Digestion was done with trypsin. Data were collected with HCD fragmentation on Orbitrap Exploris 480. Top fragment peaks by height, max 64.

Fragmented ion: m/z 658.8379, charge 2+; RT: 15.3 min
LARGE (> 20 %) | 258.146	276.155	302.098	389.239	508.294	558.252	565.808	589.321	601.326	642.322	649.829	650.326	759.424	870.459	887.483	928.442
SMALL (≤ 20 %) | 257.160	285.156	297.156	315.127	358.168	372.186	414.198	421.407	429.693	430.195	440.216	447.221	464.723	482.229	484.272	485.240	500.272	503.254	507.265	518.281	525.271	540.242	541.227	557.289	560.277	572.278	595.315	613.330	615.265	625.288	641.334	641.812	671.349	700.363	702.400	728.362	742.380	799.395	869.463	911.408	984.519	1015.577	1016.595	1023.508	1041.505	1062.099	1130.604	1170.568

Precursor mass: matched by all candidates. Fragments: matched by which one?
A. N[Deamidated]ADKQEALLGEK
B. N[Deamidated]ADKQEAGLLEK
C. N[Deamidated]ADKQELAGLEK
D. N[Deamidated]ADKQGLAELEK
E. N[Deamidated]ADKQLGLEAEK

N[Deamidated]ADKQGLAELEK, listed as D. Matching the b and y ions to the spectrum gives 14 for A, 16 for B, 16 for C, 22 for D and 16 for E.

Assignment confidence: 0.99
Peaks accounted for: 276.155 (y2) | 389.239 (y3) | 518.281 (y4) | 589.321 (y5) | 702.400 (y6) | 759.424 (y7) | 887.483 (y8) | 1015.577 (y9) | 508.294 (y9++) | 1130.604 (y10) | 565.808 (y10++) | 601.326 (y11++) | 302.098 (b3) | 430.195 (b4) | 558.252 (b5) | 615.265 (b6) | 728.362 (b7) | 799.395 (b8) | 928.442 (b9) | 464.723 (b9++) | 1041.505 (b10) | 1170.568 (b11) | 258.146 (y2-H2O) | 500.272 (y4-H2O) | 869.463 (y8-H2O) | 870.459 (y8-NH3) | 557.289 (y10-NH3++) | 540.242 (b5-H2O) | 541.227 (b5-NH3) | 911.408 (b9-NH3) | 1023.508 (b10-H2O) | 700.363 (a7) | 649.829 (p-H2O++) | 650.326 (p-NH3++) | 257.160 (internal-KQ) | 372.186 (internal-DKQ)